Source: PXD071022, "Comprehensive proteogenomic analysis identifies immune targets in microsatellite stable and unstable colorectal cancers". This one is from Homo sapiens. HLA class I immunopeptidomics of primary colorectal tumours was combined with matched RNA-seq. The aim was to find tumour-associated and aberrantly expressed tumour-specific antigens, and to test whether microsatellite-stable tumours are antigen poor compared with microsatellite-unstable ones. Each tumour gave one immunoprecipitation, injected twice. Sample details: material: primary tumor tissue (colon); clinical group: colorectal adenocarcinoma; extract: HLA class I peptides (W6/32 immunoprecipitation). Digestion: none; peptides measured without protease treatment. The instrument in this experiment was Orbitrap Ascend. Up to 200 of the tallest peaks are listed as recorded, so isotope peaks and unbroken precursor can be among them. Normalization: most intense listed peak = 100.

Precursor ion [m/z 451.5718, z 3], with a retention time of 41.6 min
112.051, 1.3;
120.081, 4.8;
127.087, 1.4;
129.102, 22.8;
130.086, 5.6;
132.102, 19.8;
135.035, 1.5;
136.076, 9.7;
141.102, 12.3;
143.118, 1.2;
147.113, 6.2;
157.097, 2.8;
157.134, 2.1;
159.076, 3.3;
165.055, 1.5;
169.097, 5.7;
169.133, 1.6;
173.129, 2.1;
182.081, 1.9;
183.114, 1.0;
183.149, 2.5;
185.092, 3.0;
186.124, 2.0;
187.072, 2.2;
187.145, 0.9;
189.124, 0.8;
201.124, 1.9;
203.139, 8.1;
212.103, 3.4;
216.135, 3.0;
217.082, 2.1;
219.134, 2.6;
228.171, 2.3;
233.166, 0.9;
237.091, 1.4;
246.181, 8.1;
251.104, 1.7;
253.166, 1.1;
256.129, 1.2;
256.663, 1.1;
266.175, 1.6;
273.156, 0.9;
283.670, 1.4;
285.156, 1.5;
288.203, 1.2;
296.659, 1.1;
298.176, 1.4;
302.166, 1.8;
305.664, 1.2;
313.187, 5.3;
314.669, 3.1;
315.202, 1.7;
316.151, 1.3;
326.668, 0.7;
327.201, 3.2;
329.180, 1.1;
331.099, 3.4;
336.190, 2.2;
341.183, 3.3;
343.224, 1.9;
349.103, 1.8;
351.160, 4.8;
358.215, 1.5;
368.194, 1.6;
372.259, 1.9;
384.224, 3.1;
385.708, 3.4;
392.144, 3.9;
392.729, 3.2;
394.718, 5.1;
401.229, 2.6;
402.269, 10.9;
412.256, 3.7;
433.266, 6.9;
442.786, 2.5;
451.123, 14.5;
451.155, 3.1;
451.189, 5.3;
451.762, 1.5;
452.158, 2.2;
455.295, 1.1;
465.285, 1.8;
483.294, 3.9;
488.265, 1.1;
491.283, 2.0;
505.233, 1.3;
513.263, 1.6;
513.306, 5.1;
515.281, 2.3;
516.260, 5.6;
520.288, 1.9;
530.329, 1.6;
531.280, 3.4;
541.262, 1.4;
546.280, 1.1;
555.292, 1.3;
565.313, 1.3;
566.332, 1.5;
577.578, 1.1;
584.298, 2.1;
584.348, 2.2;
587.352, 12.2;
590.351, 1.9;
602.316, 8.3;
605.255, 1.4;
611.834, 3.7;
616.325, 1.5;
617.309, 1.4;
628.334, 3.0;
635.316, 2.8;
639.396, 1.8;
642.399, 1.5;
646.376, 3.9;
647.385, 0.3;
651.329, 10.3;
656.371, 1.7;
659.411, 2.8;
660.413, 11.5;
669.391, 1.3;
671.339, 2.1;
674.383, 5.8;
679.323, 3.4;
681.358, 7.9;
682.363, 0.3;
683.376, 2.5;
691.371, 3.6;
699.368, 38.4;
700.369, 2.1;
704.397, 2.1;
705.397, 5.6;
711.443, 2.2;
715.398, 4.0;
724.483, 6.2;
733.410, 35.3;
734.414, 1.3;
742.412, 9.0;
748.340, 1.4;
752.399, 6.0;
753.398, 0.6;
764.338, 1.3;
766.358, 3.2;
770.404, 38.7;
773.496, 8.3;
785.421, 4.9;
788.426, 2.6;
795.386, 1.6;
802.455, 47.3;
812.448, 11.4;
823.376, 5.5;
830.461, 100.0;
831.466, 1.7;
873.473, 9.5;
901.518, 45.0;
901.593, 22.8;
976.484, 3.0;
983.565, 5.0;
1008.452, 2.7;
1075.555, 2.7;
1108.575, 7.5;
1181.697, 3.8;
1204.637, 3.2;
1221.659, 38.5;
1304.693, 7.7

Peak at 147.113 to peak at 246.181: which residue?
The residue mass of valine (V) is 99.068, which matches the gap of 99.068.

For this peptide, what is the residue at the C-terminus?
Lysine, written K.

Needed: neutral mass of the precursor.
That works out to 1351.694 Da: (m/z − 1.00728) × 3.

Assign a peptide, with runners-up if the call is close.
#1 MLRDYSGQGVVK, 99%

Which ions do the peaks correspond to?
129.102 -> y1-H2O; 130.086 -> y1-NH3; 136.076 -> imm Y; 147.113 -> y1; 173.129 -> y3^2+; 228.171 -> y2-H2O; 246.181 -> y2; 329.180 -> y7-NH3^2+; 401.229 -> b3; 402.269 -> y4; 488.265 -> a4; 513.306 -> y5-NH3; 516.260 -> b4; 530.329 -> y5; 546.280 -> y10-NH3^2+; 587.352 -> y6; 651.329 -> a5; 656.371 -> y7-H2O; 674.383 -> y7; 679.323 -> b5; 748.340 -> b6-H2O; 766.358 -> b6; 795.386 -> a7; 823.376 -> b7; 1008.452 -> b9; 1108.575 -> y10; 1204.637 -> y11-NH3; 1221.659 -> y11

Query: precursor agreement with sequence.
Since the calculated m/z is 451.5712, the error works out to +1.3 ppm.

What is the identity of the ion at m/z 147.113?
The ion y1 gives the peak at m/z 147.113; it corresponds to the last residue (K), charge 1+.

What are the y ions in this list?
y1, y2, y3, y4, y5, y6, y7, y10 and y11.